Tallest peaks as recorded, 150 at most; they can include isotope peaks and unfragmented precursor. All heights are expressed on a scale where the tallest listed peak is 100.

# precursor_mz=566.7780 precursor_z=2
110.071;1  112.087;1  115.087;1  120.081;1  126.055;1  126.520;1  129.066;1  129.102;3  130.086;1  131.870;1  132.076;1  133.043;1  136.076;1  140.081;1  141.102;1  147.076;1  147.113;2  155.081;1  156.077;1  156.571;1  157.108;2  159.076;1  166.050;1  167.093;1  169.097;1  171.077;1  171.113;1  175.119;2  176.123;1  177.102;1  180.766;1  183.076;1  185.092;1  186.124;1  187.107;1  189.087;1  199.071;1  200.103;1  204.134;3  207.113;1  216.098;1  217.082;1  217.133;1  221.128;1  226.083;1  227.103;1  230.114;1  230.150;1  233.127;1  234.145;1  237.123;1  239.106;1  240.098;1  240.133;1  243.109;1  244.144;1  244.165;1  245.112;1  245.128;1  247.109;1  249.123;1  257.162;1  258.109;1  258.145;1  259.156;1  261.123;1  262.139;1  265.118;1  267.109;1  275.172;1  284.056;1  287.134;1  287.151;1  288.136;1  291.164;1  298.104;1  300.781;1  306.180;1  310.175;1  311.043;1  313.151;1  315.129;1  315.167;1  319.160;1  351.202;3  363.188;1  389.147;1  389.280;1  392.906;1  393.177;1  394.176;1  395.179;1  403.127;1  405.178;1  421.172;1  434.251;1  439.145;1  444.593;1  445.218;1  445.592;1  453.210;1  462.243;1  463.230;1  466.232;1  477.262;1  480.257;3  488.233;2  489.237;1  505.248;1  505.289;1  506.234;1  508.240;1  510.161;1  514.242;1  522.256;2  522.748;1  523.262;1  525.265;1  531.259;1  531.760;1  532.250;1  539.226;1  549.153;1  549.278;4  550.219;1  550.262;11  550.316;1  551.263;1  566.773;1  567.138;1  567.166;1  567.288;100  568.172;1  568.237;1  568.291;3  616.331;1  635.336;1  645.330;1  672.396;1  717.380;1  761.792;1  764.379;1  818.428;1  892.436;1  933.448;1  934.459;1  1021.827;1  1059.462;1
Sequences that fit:
1. AQDTTKPEDK (prob. 0.99)
PTMs: none
Mass error: +0.6 ppm
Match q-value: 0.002
Organism: Bos taurus
Precursor neutral mass: 1131.541 Da
Cleavage: one end was not made by the enzyme
Stretches of unproven order: P7-E8
Identified fragments:
129.10 → y1-H2O+
130.09 → y1-NH3+
147.11 → y1+
183.08 → b2-NH3+
200.10 → b2+
245.11 → y2-NH3+
262.14 → y2+
287.13 → a3+
288.14 → a3+ iso1
298.10 → b3-NH3+
315.13 → b3+
488.23 → y4+
489.24 → y4+ iso1
522.26 → y9-H2O++
522.75 → y9-NH3++
531.26 → y9++
531.76 → y9++ iso1
566.77 → precursor++
616.33 → y5+
645.33 → b6+
717.38 → y6+
818.43 → y7+
933.45 → y8+
934.46 → y8+ iso1

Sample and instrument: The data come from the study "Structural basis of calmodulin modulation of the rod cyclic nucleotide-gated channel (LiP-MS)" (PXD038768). The specimen is from Bos taurus. Rod outer segments in LiP buffer, calmodulin titration, 5 min proteinase K or water, boiled, deoxycholate, TCEP/iodoacetamide, trypsin/Lys-C, C18 cleanup; Easy-nLC 1200 C18 120 min gradient, Orbitrap Exploris 480, 41-window DIA; pooled DDA for library. The sample: material: rod outer segment membranes. Proteins were cut into peptides with trypsin. The spectra come from Orbitrap Exploris 480, and fragmentation was by HCD.